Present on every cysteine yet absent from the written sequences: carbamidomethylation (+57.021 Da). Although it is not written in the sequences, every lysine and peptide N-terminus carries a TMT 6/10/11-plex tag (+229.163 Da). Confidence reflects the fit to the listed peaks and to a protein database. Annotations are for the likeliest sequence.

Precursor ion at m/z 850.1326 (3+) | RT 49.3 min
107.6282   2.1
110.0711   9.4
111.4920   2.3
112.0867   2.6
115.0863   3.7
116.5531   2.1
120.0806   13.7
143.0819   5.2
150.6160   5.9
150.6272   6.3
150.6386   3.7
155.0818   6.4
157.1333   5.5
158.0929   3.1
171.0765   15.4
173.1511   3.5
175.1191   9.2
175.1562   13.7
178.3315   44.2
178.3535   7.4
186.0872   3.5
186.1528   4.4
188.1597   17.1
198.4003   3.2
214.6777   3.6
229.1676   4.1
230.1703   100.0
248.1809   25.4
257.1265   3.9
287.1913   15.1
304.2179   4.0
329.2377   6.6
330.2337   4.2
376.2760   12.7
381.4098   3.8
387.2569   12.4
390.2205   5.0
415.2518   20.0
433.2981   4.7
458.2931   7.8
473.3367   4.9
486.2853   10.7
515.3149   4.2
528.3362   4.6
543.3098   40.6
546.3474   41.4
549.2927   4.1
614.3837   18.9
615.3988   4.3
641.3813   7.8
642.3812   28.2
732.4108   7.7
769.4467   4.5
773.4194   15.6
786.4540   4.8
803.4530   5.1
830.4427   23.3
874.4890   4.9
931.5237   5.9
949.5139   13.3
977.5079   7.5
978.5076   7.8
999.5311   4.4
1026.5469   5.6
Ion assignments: 376.28 (y1 +K), 433.30 (y2 +G), 546.35 (y3 +P(ox)), 732.41 (y5 +GE), 803.45 (y6 +A), 874.49 (y7 +A), 786.45 (y12++), 287.19 (b1 +G), 415.25 (b2 +Q), 486.29 (b3 +A), 543.31 (b4 +G), 642.38 (b5 +V), 773.42 (b6 +M), 830.44 (b7 +G), 977.51 (b8 +F), 528.34 (y3-H2O), 387.26 (a2), 458.29 (a3), 515.31 (a4), 614.38 (a5), 949.51 (a8), 257.13 (int(QAG)), 641.38 (int(P(ox)GP(ox)K)), 769.45 (int(P(ox)GP(ox)KGA)), 120.08 (Imm-F), 230.17 (cleaved tag), 978.51 (b8 iso1)
Sequence: GQAGVMGFP(ox)GP(ox)KGAAGEP(ox)GK - fair, 70%

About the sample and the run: Species of origin: Homo sapiens. Enzymatic digestion was performed using trypsin. Tandem mass spectra were obtained on TripleTOF 5600 by means of HCD fragmentation.